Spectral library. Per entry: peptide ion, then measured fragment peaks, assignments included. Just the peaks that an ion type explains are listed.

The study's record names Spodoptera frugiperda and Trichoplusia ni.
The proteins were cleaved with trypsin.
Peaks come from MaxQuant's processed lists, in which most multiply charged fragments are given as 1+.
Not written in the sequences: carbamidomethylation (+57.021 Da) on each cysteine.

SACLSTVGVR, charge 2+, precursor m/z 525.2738
131.082   15 [a(2)]
133.043   35 [immonium C(cam)]
159.077   12 [b(2)]
175.119   5 [y(1)]
246.127   19 [internal CL-CO]
274.121   7 [internal CL]
314.182   4 [y(3)-NH3]
319.107   21 [b(3)]
331.209   10 [y(3)]
430.279   11 [y(4)]
446.239   6 [y(8)^2]
531.324   18 [y(5)]
618.357   100 [y(6)]
731.442   65 [y(7)]
873.461   6 [y(8)-H2O]
891.473   41 [y(8)]
Confidence in the match: 99%

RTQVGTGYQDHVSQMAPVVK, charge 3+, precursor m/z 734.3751
129.102   7 [y(1)-H2O]
130.086   5 [y(1)-NH3]
147.113   16 [y(1)]
197.128   7 [internal PV]
216.097   16 [internal SQ]
246.181   14 [y(2)]
442.303   23 [y(4)]
700.370   5 [b(7)]
728.706   6 [precursor-NH3^3]
844.890   17 [b(15)^2]
859.470   32 [y(8)]
978.462   5 [b(18)^2]
991.486   5 [b(9)]
1106.520   42 [b(10)]
1243.582   47 [b(11)]
1342.654   14 [b(12)]
1429.678   20 [b(13)]
1539.733   33 [b(14)-H2O]
1557.757   52 [b(14)]
1759.820   100 [b(16)]
Confidence in the match: 99%

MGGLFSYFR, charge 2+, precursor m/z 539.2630
120.081   4 [immonium F]
161.075   3 [a(2)]
175.120   5 [y(1)]
189.069   15 [b(2)]
246.091   26 [b(3)]
305.159   3 [y(2)-NH3]
485.250   4 [y(3)]
572.282   34 [y(4)]
719.353   79 [y(5)]
832.434   6 [y(6)]
889.463   35 [y(7)]
946.476   100 [y(8)]
Confidence in the match: 99%